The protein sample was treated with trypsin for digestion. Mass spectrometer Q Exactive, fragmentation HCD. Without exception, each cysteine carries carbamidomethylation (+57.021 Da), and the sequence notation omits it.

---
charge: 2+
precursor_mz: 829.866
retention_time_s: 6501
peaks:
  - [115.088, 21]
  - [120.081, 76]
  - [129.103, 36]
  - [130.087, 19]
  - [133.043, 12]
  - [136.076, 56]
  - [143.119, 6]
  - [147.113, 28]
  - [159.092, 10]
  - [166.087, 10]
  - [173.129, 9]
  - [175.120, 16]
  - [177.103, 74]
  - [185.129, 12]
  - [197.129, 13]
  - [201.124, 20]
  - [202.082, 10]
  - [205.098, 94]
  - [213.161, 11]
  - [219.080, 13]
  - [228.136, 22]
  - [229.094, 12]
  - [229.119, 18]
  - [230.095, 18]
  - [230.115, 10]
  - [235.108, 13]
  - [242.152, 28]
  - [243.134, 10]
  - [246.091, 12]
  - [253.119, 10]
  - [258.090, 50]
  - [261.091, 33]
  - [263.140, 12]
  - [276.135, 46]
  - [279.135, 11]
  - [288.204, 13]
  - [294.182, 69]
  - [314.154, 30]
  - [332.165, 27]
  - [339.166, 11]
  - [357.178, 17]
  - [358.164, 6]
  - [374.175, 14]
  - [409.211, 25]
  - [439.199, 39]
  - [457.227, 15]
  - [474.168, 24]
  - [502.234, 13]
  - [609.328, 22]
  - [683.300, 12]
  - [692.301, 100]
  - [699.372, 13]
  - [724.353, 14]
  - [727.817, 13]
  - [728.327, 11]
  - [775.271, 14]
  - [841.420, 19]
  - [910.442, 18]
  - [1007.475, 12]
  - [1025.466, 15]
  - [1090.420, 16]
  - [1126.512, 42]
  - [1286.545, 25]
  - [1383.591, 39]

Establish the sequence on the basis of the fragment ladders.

Given a precursor m/z of 829.866 and a charge of 2+, the neutral mass equals 1657.717 Da.

y series, C-terminal residue first, counted from water plus a proton (19.018):
y1 147.113: +128.095 = K
y2 294.182: +147.069 = F
y3 409.211: +115.029 = D
y5 609.328: +200.117 = maybe L/I + S, or T + V; order not shown
y6 724.353: +115.025 = D
y7 910.442: +186.089 = W
y8 1025.466: +115.024 = D
y9 1126.512: +101.046 = T
y10 1286.545: +160.033 = C(+57.02)
y11 1383.591: +97.046 = P
Step from the final y ion to the whole peptide (MH+): 275.13 = maybe F + Q, or K + M(+15.99); order not shown

The b series goes from the N-terminus, and its starting value is a proton (1.007):
b2 205.098: +204.091 = maybe F + G; order not shown
b3 276.135: +71.037 = A

Together the steps give <204.091>APCTDWD<200.117>DFK, with each open stretch written as its mass.

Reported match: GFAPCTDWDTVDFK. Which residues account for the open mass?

204.091 Da is GF, whose residues add up to 204.090.
200.117 Da is TV, whose residues add up to 200.116.
The peptide's calculated mass is 1657.708 Da.

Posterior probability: 99%
Fragment matches: 120.081 imm(F), 129.103 y1-H2O, 130.087 y1-NH3, 133.043 imm(C(cam)), 147.113 y1, 159.092 imm(W), 173.129 int(TV-CO), 177.103 a2, 201.124 int(TV), 205.098 b2, 230.095 int(PC-CO), 258.090 int(PC), 276.135 b3, 294.182 y2, 409.211 y3, 474.168 int(PCTD), 502.234 int(WDTV), 609.328 y5, 683.300 y11-H2O++, 692.301 y11++, 724.353 y6, 727.817 y12++, 775.271 int(PCTDWD), 910.442 y7, 1025.466 y8, 1126.512 y9, 1286.545 y10, 1383.591 y11